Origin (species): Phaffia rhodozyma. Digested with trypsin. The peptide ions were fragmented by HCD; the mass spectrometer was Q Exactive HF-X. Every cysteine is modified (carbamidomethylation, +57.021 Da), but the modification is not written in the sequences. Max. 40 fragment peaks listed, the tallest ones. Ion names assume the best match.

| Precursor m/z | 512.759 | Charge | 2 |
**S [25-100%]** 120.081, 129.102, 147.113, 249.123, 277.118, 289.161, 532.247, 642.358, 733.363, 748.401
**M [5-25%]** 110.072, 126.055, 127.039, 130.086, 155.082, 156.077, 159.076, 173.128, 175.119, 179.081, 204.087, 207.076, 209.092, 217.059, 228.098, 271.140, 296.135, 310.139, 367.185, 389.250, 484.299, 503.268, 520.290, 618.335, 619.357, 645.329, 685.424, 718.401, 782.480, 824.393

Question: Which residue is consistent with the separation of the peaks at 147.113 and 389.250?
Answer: Measured gap 242.137 versus residue mass 242.138: a match to lysine (K) with a diglycine remnant of ubiquitin.

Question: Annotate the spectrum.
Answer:
| m/z | ion |
|---|---|
| 147.113 | y1 +K |
| 389.250 | y2 +K(+114.04) |
| 520.290 | y3 +M |
| 619.357 | y4 +V |
| 748.401 | y5 +E |
| 277.118 | b2 +FE |
| 129.102 | y1-H2O |
| 130.086 | y1-NH3 |
| 503.268 | y3-NH3 |
| 249.123 | a2 |
| 120.081 | Imm-F |

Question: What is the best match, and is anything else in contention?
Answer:
1. FEEVMK(+114.04)K: 99%

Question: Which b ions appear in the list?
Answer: b2.

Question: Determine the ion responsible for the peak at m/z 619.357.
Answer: For m/z 619.357, the assignment is y4: the last 4 residues (VMKK), charge 1+.